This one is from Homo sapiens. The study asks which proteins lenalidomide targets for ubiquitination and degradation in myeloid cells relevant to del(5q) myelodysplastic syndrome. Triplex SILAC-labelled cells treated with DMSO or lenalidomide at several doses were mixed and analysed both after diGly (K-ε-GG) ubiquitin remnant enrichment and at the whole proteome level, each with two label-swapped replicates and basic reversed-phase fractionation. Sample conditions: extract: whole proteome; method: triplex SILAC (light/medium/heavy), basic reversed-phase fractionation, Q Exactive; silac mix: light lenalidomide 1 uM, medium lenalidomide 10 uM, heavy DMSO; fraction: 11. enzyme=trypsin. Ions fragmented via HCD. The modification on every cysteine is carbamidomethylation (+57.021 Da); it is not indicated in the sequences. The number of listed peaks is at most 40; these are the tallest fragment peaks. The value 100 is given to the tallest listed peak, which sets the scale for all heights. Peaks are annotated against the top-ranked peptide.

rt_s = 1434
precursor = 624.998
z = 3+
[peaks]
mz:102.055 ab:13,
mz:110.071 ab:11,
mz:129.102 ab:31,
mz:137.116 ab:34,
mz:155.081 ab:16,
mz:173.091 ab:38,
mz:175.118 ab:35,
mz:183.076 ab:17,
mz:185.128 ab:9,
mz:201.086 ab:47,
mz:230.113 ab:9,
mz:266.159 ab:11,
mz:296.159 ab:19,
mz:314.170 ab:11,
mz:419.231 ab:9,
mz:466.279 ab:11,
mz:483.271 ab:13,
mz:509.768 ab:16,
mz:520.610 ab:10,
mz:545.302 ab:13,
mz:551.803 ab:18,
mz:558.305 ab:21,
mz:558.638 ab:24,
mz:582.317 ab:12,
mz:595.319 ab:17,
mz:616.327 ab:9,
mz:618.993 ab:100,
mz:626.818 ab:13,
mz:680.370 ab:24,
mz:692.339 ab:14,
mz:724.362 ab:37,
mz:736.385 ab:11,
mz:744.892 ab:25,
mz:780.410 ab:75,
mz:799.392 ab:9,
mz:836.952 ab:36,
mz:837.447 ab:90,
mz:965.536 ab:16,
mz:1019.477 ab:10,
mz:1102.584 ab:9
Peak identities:
- y1 +R, 175.118
- y3 +YK, 466.279
- y4 +E, 595.319
- y5 +E, 724.362
- y6 +L, 837.447
- y6^2, 419.231
- y7 +K, 965.536
- y7^2, 483.271
- y8 +H, 1102.584
- y8^2, 551.803
- y9^2 +E, 616.327
- y10^2 +K, 680.370
- y11^2 +E, 744.892
- y12^2 +A, 780.410
- y12^3, 520.610
- y13^2 +L, 836.952
- y13^3, 558.305
- b2 +EA, 201.086
- b3 +L, 314.170
- y11-NH3^2, 736.385
- b2-H2O, 183.076
- b3-H2O, 296.159
- b9-H2O^2, 509.768
- a1, 102.055
- a2, 173.091
- precursor-H2O^3, 618.993
- internal-AL, 185.128
- internal-HK, 266.159
- H immonium, 110.071
- y13^3 M+1, 558.638
Matches:
1) EALAEKEHKLEEYKR (0.99)
PTMs: none; Intensity explained: 83%; Source protein: Regulation of nuclear pre-mRNA domain-containing protein 1A (RPRD1A, Q96P16); Measured neutral mass: 1871.972 Da